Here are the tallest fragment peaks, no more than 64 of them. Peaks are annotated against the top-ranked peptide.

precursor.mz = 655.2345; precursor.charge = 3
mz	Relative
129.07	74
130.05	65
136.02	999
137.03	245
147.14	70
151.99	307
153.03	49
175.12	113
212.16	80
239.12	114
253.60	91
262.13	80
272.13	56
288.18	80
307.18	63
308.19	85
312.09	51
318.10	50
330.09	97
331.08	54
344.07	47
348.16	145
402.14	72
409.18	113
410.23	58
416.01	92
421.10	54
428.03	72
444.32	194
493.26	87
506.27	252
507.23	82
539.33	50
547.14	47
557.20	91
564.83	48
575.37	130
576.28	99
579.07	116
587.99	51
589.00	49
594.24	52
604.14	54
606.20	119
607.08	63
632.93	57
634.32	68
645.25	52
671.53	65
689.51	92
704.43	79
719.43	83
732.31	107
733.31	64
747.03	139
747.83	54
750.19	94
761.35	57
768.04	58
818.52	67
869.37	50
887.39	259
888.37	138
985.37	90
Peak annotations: 175.12 -> y1; 262.13 -> y2; 409.18 -> y3; 506.27 -> y4; 253.60 -> y4++; 239.12 -> b2; 594.24 -> b5; 575.37 -> y5-H3PO4; 288.18 -> y5-H3PO4++; 704.43 -> y6-H3PO4; 761.35 -> y7-H3PO4; 985.37 -> y9-H3PO4; 493.26 -> y9-H3PO4++; 308.19 -> b3-H3PO4; 750.19 -> b7-H2O
First choice: THS(+79.97)TSSSIGS(+79.97)GES(+79.97)PFSR
Match probability: 60%
Lower-ranked matches: THSTS(+79.97)SSIGS(+79.97)GES(+79.97)PFSR, 10%; THST(+79.97)SSSIGS(+79.97)GES(+79.97)PFSR, 10%; T(+79.97)HSTSSSIGS(+79.97)GES(+79.97)PFSR, 5%
The peaks do not settle the modification site.
From protein: Protein NDRG3 (Ndrg3, Q9QYF9)
Measured neutral mass: 1962.682 Da

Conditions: Biological source: Mus musculus. Tandem mass spectra were obtained on Orbitrap Fusion Lumos. Fragment masses are of low resolution, good to about 0.5 m/z.